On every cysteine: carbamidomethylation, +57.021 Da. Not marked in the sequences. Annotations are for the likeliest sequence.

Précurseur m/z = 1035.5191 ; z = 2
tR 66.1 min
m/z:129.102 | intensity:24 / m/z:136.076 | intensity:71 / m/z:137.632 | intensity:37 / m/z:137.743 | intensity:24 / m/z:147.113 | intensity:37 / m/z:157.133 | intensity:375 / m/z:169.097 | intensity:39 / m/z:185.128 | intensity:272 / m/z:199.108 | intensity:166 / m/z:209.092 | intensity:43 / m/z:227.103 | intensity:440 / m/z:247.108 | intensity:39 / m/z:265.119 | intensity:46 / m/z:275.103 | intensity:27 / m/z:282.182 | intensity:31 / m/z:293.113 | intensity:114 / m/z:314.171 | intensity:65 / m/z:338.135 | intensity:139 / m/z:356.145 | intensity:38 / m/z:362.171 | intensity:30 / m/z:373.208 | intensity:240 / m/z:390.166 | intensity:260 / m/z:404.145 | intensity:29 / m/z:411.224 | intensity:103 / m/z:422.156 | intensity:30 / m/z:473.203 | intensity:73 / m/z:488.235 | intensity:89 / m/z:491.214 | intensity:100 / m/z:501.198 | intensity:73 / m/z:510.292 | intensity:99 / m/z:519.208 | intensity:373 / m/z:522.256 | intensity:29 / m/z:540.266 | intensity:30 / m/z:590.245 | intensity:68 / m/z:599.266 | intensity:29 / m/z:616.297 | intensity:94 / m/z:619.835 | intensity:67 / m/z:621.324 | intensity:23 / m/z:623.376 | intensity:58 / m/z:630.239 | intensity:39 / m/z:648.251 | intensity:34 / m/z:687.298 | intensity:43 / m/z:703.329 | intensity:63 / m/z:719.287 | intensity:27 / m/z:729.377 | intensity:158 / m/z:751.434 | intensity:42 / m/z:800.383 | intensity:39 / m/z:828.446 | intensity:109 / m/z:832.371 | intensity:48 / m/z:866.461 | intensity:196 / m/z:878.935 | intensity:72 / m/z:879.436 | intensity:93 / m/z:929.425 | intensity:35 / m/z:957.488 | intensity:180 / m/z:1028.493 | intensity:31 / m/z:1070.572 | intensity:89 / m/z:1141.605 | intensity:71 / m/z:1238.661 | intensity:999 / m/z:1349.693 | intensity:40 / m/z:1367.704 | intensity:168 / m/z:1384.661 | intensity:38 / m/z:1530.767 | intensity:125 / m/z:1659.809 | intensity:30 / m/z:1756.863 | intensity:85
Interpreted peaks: y1-H2O = 129.102, immonium Y = 136.076, y1 = 147.113, a2 = 157.133, int. PA = 169.097, b2 = 185.128, int. EP-CO = 199.108, int. EP-H2O = 209.092, int. EP = 227.103, int. EY-CO = 265.119, int. EY-H2O = 275.103, int. PAI = 282.182, int. EY = 293.113, b3 = 314.171, int. EPE-H2O = 338.135, int. EPE = 356.145, y3 = 373.208, int. PEY = 390.166, int. EYE-H2O = 404.145, b4 = 411.224, int. EYE = 422.156, y4 = 488.235, int. PAIEV = 510.292, int. EPEY = 519.208, b5-H2O = 522.256, b5 = 540.266, y5-NH3 = 599.266, y5 = 616.297, y11++ = 619.835, int. PAIEVL = 623.376, int. PEYEPA = 687.298, b6 = 703.329, y6 = 729.377, y7 = 828.446, b7 = 832.371, y15++ = 878.935, y15++ isotope = 879.436, b8 = 929.425, y8 = 957.488, y9 = 1070.572, y10 = 1141.605, y11 = 1238.661, y12-H2O = 1349.693, y12 = 1367.704, y13 = 1530.767, y14 = 1659.809, y15 = 1756.863
Proposed peptide: AIEPEYEPAIEVLQDPEK 99%
Mods: none; Elemental formula: C93H144N20O33; Calculated monoisotopic mass: 2069.0205 Da; Cleavages seen: 15 of 17; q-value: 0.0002

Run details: For digestion, trypsin was used. The peptide ions were fragmented by HCD; the mass spectrometer was Orbitrap Exploris 480.